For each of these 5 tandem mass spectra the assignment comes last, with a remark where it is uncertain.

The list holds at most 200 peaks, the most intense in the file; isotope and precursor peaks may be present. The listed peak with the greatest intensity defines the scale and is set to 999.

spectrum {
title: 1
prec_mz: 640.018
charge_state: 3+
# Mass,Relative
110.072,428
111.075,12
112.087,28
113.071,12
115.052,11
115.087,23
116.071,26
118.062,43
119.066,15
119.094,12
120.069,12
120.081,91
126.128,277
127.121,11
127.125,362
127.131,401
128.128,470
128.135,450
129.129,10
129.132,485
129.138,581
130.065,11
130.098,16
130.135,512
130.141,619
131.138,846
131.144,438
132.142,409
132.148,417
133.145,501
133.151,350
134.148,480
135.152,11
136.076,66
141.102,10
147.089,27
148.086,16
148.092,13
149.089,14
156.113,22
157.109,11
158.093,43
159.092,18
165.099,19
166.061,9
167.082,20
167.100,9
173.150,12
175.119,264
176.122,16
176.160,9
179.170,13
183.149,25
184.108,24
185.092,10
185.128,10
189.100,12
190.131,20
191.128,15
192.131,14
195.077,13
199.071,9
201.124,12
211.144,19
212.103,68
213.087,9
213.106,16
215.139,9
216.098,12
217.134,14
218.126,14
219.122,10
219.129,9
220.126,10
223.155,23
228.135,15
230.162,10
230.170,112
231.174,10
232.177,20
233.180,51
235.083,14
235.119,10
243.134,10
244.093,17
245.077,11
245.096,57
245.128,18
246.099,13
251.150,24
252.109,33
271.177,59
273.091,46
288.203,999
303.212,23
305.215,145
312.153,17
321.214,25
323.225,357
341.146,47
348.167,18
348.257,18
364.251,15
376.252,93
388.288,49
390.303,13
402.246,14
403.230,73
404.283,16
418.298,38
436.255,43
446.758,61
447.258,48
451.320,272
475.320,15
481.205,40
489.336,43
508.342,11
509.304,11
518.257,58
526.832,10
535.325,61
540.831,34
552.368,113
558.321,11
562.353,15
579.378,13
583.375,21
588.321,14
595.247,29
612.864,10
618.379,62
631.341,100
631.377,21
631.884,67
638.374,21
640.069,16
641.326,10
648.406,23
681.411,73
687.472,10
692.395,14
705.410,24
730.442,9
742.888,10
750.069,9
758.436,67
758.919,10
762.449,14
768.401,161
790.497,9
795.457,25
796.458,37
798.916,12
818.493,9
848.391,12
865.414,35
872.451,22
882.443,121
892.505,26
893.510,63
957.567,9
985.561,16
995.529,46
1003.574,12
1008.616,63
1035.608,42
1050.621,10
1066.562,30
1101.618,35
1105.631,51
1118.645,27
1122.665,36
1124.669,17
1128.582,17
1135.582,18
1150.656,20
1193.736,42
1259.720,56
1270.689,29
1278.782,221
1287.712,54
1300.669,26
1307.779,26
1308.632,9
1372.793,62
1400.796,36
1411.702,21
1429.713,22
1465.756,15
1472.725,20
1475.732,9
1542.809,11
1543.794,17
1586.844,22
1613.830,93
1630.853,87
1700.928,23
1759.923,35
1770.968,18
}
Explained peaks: none
Leading candidate: no reliable match
Measured neutral mass: 1917.032 Da

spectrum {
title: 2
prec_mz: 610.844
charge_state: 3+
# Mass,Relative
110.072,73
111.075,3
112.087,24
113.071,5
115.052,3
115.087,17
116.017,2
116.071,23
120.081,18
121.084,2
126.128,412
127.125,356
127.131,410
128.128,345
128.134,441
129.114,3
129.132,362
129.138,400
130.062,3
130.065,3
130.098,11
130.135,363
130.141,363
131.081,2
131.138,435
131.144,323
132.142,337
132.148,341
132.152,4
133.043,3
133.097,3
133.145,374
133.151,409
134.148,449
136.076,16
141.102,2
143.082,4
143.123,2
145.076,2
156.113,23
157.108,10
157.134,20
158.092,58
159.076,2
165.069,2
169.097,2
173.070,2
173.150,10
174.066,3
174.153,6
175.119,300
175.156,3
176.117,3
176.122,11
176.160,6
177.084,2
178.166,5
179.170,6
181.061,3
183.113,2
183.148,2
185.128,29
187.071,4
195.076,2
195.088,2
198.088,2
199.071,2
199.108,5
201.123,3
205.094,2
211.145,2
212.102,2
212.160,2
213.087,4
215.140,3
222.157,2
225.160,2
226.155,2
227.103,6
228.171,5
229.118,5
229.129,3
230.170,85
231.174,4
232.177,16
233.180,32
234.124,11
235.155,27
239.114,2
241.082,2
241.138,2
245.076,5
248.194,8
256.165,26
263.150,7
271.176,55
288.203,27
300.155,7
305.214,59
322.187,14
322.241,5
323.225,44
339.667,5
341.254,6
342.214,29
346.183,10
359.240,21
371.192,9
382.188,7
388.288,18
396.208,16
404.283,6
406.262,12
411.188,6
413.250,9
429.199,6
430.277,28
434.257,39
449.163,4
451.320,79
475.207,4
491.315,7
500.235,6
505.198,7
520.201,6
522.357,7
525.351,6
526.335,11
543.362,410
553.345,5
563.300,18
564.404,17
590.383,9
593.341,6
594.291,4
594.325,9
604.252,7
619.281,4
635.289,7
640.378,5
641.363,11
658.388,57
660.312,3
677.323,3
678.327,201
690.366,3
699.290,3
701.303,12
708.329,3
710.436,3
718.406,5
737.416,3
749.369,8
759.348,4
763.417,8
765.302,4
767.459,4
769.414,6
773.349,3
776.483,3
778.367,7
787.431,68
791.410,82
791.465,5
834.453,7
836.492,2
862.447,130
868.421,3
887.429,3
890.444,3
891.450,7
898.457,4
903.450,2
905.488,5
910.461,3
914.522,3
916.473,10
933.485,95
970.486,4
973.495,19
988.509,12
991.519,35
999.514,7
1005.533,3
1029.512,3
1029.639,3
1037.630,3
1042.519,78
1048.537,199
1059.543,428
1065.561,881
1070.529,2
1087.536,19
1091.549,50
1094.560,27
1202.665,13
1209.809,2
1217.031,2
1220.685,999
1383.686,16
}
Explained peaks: none
Leading candidate: unknown
Measured neutral mass: 1829.510 Da

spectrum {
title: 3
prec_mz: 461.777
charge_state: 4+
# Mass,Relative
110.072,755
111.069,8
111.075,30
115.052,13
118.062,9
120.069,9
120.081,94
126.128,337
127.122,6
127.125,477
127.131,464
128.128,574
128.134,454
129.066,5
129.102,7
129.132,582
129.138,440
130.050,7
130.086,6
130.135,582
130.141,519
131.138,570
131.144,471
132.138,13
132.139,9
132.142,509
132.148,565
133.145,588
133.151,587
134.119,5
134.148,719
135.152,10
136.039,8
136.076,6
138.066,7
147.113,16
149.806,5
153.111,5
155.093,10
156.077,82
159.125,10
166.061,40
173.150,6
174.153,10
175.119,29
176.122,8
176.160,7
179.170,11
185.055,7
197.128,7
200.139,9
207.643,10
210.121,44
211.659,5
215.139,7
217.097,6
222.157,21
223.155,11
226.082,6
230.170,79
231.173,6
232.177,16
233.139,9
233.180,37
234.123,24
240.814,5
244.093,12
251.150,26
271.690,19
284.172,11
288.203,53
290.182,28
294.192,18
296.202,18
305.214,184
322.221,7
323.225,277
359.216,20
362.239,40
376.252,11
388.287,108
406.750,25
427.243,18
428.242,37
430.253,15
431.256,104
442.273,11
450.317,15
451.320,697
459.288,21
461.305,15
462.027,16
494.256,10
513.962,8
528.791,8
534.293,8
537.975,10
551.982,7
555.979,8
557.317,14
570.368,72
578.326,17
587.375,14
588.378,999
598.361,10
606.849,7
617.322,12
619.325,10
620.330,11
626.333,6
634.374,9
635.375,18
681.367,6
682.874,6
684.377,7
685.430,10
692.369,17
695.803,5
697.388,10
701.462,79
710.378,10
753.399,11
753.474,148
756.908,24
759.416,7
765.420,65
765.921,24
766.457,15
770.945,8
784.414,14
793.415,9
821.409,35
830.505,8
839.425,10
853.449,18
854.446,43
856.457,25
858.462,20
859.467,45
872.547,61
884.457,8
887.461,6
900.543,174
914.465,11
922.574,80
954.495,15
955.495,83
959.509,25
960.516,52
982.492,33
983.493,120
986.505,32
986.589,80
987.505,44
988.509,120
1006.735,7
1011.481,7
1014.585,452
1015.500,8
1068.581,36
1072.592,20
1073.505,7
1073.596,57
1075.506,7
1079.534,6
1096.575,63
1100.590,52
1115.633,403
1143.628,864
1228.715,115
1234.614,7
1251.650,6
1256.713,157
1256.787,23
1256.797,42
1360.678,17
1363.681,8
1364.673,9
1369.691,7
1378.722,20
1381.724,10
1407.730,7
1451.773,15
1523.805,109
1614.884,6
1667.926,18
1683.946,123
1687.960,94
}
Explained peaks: none
Leading candidate: no peptide assigned
Measured neutral mass: 1843.079 Da

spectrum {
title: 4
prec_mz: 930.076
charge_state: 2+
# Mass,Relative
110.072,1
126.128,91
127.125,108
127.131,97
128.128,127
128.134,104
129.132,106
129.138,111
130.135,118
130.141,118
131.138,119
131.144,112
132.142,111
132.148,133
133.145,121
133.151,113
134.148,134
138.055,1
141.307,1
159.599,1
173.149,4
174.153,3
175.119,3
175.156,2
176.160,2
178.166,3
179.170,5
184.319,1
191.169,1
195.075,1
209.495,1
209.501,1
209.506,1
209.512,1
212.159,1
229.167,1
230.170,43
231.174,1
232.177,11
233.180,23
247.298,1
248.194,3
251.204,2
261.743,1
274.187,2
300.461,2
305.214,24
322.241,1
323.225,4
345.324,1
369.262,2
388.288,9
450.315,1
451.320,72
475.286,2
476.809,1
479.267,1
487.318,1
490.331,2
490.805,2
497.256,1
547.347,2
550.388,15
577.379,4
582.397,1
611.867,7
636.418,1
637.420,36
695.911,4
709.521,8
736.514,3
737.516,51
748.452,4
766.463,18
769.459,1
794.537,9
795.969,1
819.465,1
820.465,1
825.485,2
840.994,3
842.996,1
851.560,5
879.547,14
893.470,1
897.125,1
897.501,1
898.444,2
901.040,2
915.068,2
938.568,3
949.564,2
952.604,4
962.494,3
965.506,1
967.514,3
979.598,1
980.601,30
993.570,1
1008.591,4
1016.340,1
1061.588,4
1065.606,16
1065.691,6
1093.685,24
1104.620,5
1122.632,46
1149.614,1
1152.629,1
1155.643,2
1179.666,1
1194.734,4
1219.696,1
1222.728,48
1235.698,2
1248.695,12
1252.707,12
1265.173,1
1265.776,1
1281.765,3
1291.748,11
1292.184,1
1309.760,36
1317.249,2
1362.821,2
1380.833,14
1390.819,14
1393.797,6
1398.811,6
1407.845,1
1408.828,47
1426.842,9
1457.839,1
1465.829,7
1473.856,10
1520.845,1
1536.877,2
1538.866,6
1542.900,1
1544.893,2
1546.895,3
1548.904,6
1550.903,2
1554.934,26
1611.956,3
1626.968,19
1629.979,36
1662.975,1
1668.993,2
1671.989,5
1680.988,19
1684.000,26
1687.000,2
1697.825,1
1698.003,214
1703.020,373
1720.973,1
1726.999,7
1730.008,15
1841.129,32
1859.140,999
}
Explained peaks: 126.128 -> tag reporter, 127.125 -> tag reporter, 127.131 -> tag reporter, 128.128 -> tag reporter, 128.134 -> tag reporter, 129.132 -> tag reporter, 129.138 -> tag reporter, 130.135 -> tag reporter, 130.141 -> tag reporter, 131.138 -> tag reporter, 131.144 -> tag reporter, 132.142 -> tag reporter, 132.148 -> tag reporter, 133.145 -> tag reporter, 133.151 -> tag reporter, 134.148 -> tag reporter, 305.214 -> intact tag, 451.320 -> y1, 695.911 -> b7-H2O++, 709.521 -> a1, 737.516 -> b1, 851.560 -> b2, 879.547 -> y5, 952.604 -> a3, 980.601 -> b3, 1008.591 -> y6, 1104.620 -> y7-H2O, 1122.632 -> y7, 1380.833 -> a7, 1390.819 -> b7-H2O, 1408.828 -> b7, 1859.140 -> parent
Leading candidate: [TMTpro]-K[TMTpro]NESVIEK[TMTpro]
Estimated confidence: 0.40
Measured neutral mass: 1858.137 Da

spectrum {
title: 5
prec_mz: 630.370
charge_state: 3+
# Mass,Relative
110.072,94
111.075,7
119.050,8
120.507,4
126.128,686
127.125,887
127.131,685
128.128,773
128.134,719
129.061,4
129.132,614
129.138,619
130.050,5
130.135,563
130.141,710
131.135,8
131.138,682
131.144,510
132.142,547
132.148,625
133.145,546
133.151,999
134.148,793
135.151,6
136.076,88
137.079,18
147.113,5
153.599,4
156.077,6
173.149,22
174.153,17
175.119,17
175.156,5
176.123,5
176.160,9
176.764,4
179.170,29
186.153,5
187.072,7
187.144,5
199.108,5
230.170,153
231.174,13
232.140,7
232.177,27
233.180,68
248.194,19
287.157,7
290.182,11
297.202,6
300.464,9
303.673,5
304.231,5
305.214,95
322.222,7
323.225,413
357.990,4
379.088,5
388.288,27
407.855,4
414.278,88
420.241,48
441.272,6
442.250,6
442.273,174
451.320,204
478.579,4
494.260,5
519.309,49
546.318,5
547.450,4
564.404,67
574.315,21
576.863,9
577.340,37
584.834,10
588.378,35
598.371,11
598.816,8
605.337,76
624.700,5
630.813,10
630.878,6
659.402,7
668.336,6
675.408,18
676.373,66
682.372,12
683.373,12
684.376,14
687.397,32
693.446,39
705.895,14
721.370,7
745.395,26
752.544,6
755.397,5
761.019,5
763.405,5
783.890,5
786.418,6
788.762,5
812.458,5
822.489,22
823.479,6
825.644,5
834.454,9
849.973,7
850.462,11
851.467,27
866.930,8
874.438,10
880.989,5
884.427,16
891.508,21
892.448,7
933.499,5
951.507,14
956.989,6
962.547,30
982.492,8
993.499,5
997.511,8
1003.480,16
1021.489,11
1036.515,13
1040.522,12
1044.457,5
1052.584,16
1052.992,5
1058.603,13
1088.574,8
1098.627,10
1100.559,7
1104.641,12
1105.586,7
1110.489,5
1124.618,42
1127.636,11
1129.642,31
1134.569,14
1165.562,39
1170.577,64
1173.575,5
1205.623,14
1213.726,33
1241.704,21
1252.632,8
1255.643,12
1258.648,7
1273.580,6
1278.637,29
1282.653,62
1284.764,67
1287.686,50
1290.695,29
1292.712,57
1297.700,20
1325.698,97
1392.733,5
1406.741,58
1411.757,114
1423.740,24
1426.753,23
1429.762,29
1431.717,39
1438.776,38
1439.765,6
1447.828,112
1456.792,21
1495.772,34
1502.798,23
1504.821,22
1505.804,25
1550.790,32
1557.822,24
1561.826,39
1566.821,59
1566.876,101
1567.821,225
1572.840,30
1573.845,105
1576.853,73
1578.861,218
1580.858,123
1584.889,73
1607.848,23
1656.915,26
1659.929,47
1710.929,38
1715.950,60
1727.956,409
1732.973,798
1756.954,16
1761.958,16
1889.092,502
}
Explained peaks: none
Leading candidate: none found
Measured neutral mass: 1888.088 Da

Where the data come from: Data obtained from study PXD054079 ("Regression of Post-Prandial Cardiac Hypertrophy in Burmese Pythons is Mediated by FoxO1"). Sample organism: Python bivittatus. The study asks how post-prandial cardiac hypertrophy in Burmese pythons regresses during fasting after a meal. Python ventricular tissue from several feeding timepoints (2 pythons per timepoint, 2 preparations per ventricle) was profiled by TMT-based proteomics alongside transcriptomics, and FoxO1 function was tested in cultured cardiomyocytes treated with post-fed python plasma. The protease used was trypsin. Measurements were performed with Q Exactive HF-X as the instrument. Where isotope peaks gave a fragment's charge, it was converted to its singly charged m/z.